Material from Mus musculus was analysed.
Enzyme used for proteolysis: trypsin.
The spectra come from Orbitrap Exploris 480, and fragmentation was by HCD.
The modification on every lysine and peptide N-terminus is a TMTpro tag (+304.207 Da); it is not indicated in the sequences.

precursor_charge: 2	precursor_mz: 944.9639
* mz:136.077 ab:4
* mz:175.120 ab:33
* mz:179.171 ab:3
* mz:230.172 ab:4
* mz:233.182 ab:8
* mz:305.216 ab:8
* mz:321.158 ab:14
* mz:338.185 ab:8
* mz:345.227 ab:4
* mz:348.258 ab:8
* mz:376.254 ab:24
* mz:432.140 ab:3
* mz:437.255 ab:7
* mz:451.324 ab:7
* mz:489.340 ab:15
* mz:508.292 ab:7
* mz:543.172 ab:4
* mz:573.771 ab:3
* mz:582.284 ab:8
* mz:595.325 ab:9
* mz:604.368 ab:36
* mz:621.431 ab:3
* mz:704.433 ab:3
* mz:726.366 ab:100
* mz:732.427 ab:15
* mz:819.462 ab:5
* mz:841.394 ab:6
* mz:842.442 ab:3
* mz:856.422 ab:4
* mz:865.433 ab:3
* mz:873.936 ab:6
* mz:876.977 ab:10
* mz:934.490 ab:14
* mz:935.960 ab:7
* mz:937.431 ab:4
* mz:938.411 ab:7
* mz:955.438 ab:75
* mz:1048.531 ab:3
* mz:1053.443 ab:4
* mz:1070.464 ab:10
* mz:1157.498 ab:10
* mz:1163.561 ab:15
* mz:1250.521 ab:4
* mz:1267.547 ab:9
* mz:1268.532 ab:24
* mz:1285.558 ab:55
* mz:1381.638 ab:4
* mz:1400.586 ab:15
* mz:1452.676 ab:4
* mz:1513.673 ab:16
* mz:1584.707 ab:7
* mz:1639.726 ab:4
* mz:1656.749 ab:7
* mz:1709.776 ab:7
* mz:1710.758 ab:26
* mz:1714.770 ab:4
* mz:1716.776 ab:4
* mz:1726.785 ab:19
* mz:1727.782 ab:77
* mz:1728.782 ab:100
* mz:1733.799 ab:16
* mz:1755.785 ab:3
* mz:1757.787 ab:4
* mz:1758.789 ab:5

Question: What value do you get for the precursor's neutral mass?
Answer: From (m/z − 1.00728) × 2 we get 1887.913 Da.

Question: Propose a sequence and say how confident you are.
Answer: {"ALDQSDNDMSAVYR": "99%"}

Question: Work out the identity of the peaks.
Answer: 136.077 is immonium Y, 175.120 is y(1), 305.216 is cleaved tag, 321.158 is y(2)-NH3, 338.185 is y(2), 348.258 is a(1), 376.254 is b(1), 432.140 is int SDND, 437.255 is y(3), 489.340 is b(2), 508.292 is y(4), 595.325 is y(5), 604.368 is b(3), 704.433 is a(4), 726.366 is y(6), 732.427 is b(4), 819.462 is b(5), 841.394 is y(7), 934.490 is b(6), 935.960 is precursor-H2O^2, 937.431 is y(8)-H2O, 938.411 is y(8)-NH3, 955.438 is y(8), 1048.531 is b(7), 1053.443 is y(9)-NH3, 1070.464 is y(9), 1157.498 is y(10), 1163.561 is b(8), 1267.547 is y(11)-H2O, 1268.532 is y(11)-NH3, 1285.558 is y(11), 1381.638 is b(10), 1400.586 is y(12), 1452.676 is b(11), 1513.673 is y(13)

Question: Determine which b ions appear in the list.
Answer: b1, b2, b3, b4, b5, b6, b7, b8, b10 and b11.

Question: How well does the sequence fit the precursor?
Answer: Theory gives m/z 944.9551; the error is then +9.3 ppm.

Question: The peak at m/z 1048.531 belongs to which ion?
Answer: That peak, m/z 1048.531, is b(7): the first 7 residues (ALDQSDN), charge 1+.

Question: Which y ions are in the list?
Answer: y1, y2, y3, y4, y5, y6, y7, y8, y9, y10, y11, y12 and y13.